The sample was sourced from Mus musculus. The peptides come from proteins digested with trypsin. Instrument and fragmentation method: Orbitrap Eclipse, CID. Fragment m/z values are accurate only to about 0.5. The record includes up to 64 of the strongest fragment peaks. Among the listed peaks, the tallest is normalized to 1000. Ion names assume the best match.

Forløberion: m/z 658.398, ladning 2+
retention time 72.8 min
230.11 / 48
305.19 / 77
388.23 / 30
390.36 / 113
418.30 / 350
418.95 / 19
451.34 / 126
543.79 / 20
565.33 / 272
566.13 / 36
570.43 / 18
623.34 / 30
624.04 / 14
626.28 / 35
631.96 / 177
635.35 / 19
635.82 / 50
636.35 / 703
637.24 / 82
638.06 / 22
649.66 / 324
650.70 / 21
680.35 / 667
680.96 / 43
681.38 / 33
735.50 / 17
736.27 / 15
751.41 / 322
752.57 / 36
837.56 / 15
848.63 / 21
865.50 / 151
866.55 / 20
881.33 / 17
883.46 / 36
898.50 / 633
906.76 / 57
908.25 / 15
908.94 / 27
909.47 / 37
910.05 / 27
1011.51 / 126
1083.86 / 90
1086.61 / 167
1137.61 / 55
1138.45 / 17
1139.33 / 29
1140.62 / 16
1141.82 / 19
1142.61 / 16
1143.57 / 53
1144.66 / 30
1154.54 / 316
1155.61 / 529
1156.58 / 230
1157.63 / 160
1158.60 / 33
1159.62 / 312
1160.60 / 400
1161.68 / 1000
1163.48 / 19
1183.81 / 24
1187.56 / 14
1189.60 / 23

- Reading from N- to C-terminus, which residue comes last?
  The residue is lysine (K).

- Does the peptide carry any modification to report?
  Yes. Modification(s): a TMTpro tag on the N-terminus and a TMTpro tag on K7.

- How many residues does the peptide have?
  It contains 7 residues.

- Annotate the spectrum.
  y1 +K(+304.21)	451.34
y3 +GD	623.34
y4 +G	680.35
y5 +A	751.41
y6 +F	898.50
b1 +(+304.21)-I	418.30
b2 +F	565.33
b3 +A	636.35
b6 +GGD	865.50
a1	390.36
parent-18^2	649.66
b3 13C	637.24
y5 13C	752.57
b6 13C	866.55

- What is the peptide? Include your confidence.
  (+304.21)-IFAGGDK(+304.21)
Certainty: very high, 99%
Lower-ranked matches: -